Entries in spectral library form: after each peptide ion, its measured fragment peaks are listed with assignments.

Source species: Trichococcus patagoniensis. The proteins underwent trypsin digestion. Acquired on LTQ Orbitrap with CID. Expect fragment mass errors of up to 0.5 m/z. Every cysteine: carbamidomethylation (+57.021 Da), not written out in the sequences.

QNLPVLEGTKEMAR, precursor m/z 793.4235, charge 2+
[338.04, 10]
[356.15, 21] (b_3)
[377.07, 22] (y_3)
[483.25, 10]
[506.34, 14]
[507.10, 24]
[534.38, 16]
[535.11, 11]
[561.72, 10]
[579.22, 13]
[607.55, 10]
[615.61, 70] (y_11^2)
[616.33, 22]
[630.94, 13]
[647.77, 28]
[672.42, 64] (y_12^2)
[691.80, 12]
[711.88, 16]
[714.56, 22]
[720.85, 22]
[728.53, 13]
[729.50, 31] (y_13^2)
[735.23, 22] (y_6)
[749.87, 19]
[760.55, 11]
[762.85, 13]
[768.13, 21]
[775.01, 80]
[775.73, 81]
[776.53, 83] (b_7-H2O)
[781.56, 19]
[784.67, 999] (prec-H2O^2)
[785.49, 87]
[799.40, 13]
[831.83, 10]
[853.68, 10]
[892.95, 17]
[921.32, 30] (y_8)
[1034.36, 58] (y_9)
[1116.94, 10]
[1133.76, 18]
[1173.58, 16]
[1209.35, 11]
[1230.46, 158] (y_11)
[1231.41, 15] (y_11 iso1)
[1341.52, 12]
[1343.85, 22] (y_12)
Assignment confidence: 99%

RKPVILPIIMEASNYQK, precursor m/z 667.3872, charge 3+
[354.30, 77]
[375.06, 75]
[449.40, 83]
[459.17, 328] (b_8^2)
[485.83, 77] (y_8^2)
[493.30, 91]
[501.79, 118]
[515.66, 392] (b_9^2)
[524.59, 108]
[538.79, 74]
[552.39, 79]
[581.23, 299] (b_10^2)
[586.06, 102]
[593.98, 76]
[611.11, 75]
[620.10, 86]
[621.07, 109] (y_5-H2O)
[624.58, 118]
[630.80, 79]
[639.05, 410] (y_5)
[645.82, 486] (b_11^2)
[647.18, 242] (y_11^2)
[647.95, 83]
[649.18, 269]
[650.25, 286]
[651.23, 177]
[651.85, 86]
[654.71, 116]
[655.57, 178]
[656.68, 109]
[658.07, 325]
[658.86, 139]
[681.15, 507] (b_12^2)
[683.84, 99]
[693.05, 125]
[693.72, 93]
[707.36, 366] (b_6)
[710.29, 230] (y_6)
[724.61, 425] (b_13^2)
[755.73, 83]
[756.41, 93]
[758.77, 121]
[768.07, 88]
[773.73, 131]
[778.41, 78]
[781.81, 239] (b_14^2)
[806.53, 91]
[807.15, 95]
[822.63, 128]
[839.05, 382] (y_7)
[856.71, 101]
[863.33, 215] (b_15^2)
[866.31, 94]
[878.00, 79]
[895.90, 95]
[917.56, 157] (b_8)
[927.23, 999] (b_16^2)
[927.98, 248]
[935.34, 142]
[953.15, 72] (y_8-NH3)
[970.24, 267] (y_8)
[1030.53, 85] (b_9)
[1083.23, 152] (y_9)
[1101.53, 75]
Assignment confidence: 99%